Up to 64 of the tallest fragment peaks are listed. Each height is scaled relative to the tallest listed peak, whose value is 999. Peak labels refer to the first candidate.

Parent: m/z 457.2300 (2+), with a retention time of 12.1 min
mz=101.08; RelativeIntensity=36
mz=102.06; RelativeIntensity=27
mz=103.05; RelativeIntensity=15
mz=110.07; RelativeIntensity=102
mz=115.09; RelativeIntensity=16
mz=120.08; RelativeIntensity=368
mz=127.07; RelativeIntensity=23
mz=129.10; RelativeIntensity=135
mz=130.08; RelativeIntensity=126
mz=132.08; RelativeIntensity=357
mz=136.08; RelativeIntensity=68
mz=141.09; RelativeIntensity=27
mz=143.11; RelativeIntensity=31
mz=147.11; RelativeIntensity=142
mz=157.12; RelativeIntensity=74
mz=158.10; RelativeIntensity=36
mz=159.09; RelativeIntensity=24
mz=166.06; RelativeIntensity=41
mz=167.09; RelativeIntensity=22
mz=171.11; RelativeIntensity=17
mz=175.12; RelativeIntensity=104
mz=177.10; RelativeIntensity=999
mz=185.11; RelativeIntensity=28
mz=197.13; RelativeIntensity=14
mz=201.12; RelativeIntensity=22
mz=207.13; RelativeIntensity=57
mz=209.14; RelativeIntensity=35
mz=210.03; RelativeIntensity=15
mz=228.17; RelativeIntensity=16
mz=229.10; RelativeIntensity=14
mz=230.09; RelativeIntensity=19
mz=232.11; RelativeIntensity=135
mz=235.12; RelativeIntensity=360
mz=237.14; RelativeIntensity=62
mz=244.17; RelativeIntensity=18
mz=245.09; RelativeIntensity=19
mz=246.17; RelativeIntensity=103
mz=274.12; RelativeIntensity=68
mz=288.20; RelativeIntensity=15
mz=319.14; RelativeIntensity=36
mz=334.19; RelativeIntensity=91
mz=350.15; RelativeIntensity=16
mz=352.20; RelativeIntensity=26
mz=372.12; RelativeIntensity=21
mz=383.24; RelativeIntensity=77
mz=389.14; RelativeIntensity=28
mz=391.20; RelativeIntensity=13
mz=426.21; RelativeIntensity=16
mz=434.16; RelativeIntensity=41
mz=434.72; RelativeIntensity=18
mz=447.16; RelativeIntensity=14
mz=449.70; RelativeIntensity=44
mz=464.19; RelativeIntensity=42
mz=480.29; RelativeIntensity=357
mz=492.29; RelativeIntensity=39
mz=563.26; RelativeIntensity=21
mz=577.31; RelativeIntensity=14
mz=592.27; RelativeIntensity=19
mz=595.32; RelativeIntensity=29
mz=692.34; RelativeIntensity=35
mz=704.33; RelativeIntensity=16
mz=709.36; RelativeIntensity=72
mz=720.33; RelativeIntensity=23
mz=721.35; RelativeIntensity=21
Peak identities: 110.07 Imm-H; 120.08 Imm-F; 147.11 y1; 177.10 a1; 207.13 int(PH-CO); 209.14 int(HV-CO); 228.17 y2-H2O; 235.12 int(PH); 237.14 int(HV); 319.14 b2; 334.19 int(PHV); 350.15 int(DPH); 383.24 y3; 434.16 b3; 464.19 int(NDPH); 480.29 y4; 577.31 y5-H2O; 595.32 y5; 692.34 y6-NH3; 709.36 y6
Best hit: [Carbamidomethyl]-FNDPHVK
Estimated confidence: strong, 90%
Alternatives: none
Formula: C41H60N12O12 | Precursor mass error: +0.1 ppm | Explained intensity: 60% | Bond coverage: 5 of 6 | Protein match: U5 small nuclear ribonucleoprotein 200 kDa helicase (SNRNP200, O75643) | Residues: 1884-1890 | Observed mass: 912.445 Da | Residues the ladder does not order: H5-V6

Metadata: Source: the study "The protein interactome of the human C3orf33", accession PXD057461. Species: Homo sapiens. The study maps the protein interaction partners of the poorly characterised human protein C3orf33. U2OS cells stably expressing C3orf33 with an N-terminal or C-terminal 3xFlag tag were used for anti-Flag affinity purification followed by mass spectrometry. RIPA/IP buffer lysis, anti-Flag M2 magnetic bead pull-down, 3xFlag peptide elution, reduction, alkylation, trypsin digestion, C18 desalting; LC-MS/MS on Q Exactive. Recorded for this sample: strain: U2OS; material: cells; genotype: stable expression of 3xFlag-tagged C3orf33; treatment: anti-Flag affinity purification; medium: DMEM high glucose with 10% FBS; extract: anti-Flag bead eluate (3xFlag peptide competition). Cleavage enzyme: trypsin. Source instrument: Q Exactive.